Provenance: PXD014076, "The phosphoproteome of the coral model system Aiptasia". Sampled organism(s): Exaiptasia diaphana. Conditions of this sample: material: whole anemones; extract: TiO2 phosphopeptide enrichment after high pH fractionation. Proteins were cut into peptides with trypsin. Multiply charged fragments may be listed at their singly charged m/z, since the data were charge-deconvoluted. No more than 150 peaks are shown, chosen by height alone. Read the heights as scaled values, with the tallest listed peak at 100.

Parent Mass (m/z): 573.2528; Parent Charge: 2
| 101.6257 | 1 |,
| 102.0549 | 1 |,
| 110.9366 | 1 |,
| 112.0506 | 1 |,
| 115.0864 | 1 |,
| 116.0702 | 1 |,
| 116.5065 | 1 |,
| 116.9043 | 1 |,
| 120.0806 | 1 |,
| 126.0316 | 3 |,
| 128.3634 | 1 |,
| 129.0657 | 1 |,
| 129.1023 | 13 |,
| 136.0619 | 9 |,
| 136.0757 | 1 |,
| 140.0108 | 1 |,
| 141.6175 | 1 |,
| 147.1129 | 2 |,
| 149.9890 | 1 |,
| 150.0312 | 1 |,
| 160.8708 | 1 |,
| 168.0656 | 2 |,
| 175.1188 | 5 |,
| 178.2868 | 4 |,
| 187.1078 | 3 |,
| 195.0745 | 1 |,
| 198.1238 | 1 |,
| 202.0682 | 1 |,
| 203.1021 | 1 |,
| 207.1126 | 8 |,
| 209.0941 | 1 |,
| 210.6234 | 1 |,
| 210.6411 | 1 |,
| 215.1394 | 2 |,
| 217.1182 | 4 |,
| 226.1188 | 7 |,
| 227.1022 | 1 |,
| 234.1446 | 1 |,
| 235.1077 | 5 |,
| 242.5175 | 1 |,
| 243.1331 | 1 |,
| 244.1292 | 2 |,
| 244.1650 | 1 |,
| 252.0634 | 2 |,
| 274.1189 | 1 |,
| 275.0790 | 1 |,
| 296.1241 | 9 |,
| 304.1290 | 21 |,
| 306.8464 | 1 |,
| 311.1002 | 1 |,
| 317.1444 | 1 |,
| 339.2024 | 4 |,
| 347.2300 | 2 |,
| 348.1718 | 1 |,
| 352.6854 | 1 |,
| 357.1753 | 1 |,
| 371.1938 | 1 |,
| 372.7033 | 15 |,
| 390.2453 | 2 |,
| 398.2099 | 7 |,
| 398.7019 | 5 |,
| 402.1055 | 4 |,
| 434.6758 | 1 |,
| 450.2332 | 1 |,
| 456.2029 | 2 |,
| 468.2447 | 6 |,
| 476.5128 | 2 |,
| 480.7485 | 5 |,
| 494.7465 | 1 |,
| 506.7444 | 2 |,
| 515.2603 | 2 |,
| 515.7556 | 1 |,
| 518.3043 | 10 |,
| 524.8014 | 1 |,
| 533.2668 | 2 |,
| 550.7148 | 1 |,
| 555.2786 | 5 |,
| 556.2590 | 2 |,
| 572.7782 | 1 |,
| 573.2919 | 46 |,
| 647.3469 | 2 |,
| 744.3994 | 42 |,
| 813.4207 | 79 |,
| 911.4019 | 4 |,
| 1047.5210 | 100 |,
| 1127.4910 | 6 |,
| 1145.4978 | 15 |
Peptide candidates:
- SFS[+79.9663]PEQSKR, confident
Elemental formula: C45H73N14O19P | Share of listed intensity explained: 44% | From protein: CWF21 domain-containing protein (A0A913WSW5) | Organism: Exaiptasia diaphana | Precursor neutral mass: 1144.491 Da
Annotation: 175.1188 y1 +R, 390.2453 y3 +SK, 518.3043 y4 +Q, 647.3469 y5 +E, 744.3994 y6 +P, 372.7033 y6 2+, 911.4019 y7 +S[+79.9663], 456.2029 y7 2+, 235.1077 b2 +SF, 402.1055 b3 +S[+79.9663], 813.4207 y7-H3PO4, 480.7485 y8-H3PO4 2+, 304.1290 b3-H3PO4, 207.1126 a2, 1145.4978 parent, 209.0941 internal PE-H2O, 227.1022 internal PE, 102.0549 E immonium, 120.0806 F immonium